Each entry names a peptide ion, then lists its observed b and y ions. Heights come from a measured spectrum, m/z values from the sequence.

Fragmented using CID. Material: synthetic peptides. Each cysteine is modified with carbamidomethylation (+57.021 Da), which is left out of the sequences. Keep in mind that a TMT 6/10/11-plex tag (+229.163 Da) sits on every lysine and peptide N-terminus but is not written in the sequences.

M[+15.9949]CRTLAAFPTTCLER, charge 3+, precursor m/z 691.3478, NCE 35
<peaks>
(598.810, 1.000) (b8^2)
(876.424, 1.000) (y7)
(949.462, 0.667) (b14^2)
(438.716, 0.333) (y7^2)
(525.275, 0.333) (b7^2)
</peaks>

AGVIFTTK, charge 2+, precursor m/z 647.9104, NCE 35
<peaks>
(457.297, 1.000) (b3)
(725.440, 0.980) (y4)
(838.524, 0.930) (y5)
(570.381, 0.770) (b4)
(578.371, 0.480) (y3)
(994.613, 0.470) (y7)
(358.229, 0.360) (b2)
(477.323, 0.320) (y2)
(717.450, 0.320) (b5)
(376.276, 0.280) (y1)
(937.592, 0.200) (y6)
(301.207, 0.190) (b1)
(818.497, 0.170) (b6)
(919.545, 0.110) (b7)
</peaks>

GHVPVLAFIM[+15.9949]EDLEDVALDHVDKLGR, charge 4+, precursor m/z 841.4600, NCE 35
<peaks>
(1100.559, 1.000) (y17^2)
(452.284, 0.646) (b7^2)
(525.819, 0.525) (b8^2)
(820.760, 0.525) (y19^3)
(1157.102, 0.485) (y18^2)
(1027.042, 0.434) (y16^2)
(962.521, 0.424) (y15^2)
(1230.636, 0.364) (y19^2)
(523.319, 0.354) (b3)
(416.766, 0.333) (b6^2)
(783.944, 0.293) (y12^2)
(777.913, 0.263) (b12^2)
(771.737, 0.252) (y18^3)
(903.561, 0.232) (b7)
(726.430, 0.222) (y11^2)
(905.007, 0.202) (y14^2)
(720.400, 0.192) (b11^2)
(947.507, 0.192) (y23^3)
(582.361, 0.182) (b9^2)
(655.878, 0.182) (b10^2)
(1266.154, 0.182) (y20^2)
(360.224, 0.151) (b5^2)
(527.322, 0.151) (y7^2)
(734.042, 0.151) (y17^3)
(1050.630, 0.151) (b8)
(832.524, 0.141) (b6)
(898.976, 0.131) (b14^2)
(676.896, 0.121) (y10^2)
(817.509, 0.101) (y5)
(848.465, 0.101) (y13^2)
(1006.024, 0.081) (b16^2)
(1163.714, 0.081) (b9)
(1322.696, 0.081) (y21^2)
(424.251, 0.071) (b2)
(641.377, 0.071) (y9^2)
(956.490, 0.071) (b15^2)
(1006.872, 0.071) (b23^3)
(702.482, 0.061) (y4)
(816.421, 0.061) (b20^3)
(882.133, 0.061) (y21^3)
(1041.543, 0.061) (b17^2)
(1053.637, 0.061) (y7)
(1155.598, 0.061) (b19^2)
(351.745, 0.051) (y4^2)
(719.440, 0.051) (b5)
(1044.567, 0.051) (b24^3)
(451.600, 0.040) (y10^3)
(584.835, 0.040) (y8^2)
(310.690, 0.030) (b4^2)
(685.030, 0.030) (y16^3)
(834.455, 0.030) (b13^2)
(980.530, 0.030) (y24^3)
(345.224, 0.020) (y3)
(409.258, 0.020) (y5^2)
(603.674, 0.020) (y14^3)
(620.372, 0.020) (b4)
(849.444, 0.020) (b21^3)
(915.156, 0.020) (y22^3)
(916.578, 0.020) (y6)
(1063.574, 0.020) (b25^3)
(1098.085, 0.020) (b18^2)
(1273.662, 0.020) (b21^2)
(1331.175, 0.020) (b22^2)
(1451.853, 0.020) (y11)
(1224.128, 0.010) (b20^2)
(1281.748, 0.010) (y9)
(1554.819, 0.010) (b12)
</peaks>

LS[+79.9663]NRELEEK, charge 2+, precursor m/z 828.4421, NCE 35
<peaks>
(780.397, 1.000) (b4)
(505.318, 0.030) (y2)
(376.276, 0.020) (y1)
(747.445, 0.010) (y4)
(1146.632, 0.010) (y7)
(1151.566, 0.010) (b7)
</peaks>

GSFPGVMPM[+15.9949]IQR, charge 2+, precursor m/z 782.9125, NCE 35
<peaks>
(905.475, 1.000) (b7)
(1044.533, 0.967) (y9)
(521.292, 0.951) (b3)
(374.224, 0.377) (b2)
(596.304, 0.295) (y10^2)
(660.350, 0.279) (y5)
(522.770, 0.197) (y9^2)
(675.366, 0.197) (b5)
(618.345, 0.115) (b4)
(1390.706, 0.115) (b11)
(791.390, 0.098) (y6)
(947.480, 0.098) (y8)
(1191.601, 0.098) (y10)
(287.192, 0.082) (b1)
(890.459, 0.082) (y7)
(416.262, 0.066) (y3)
(639.820, 0.049) (y11^2)
(1002.528, 0.049) (b8)
(1262.647, 0.049) (b10)
(303.178, 0.033) (y2)
(474.244, 0.033) (y8^2)
(563.297, 0.033) (y4)
(1149.563, 0.033) (b9)
(1278.633, 0.033) (y11)
</peaks>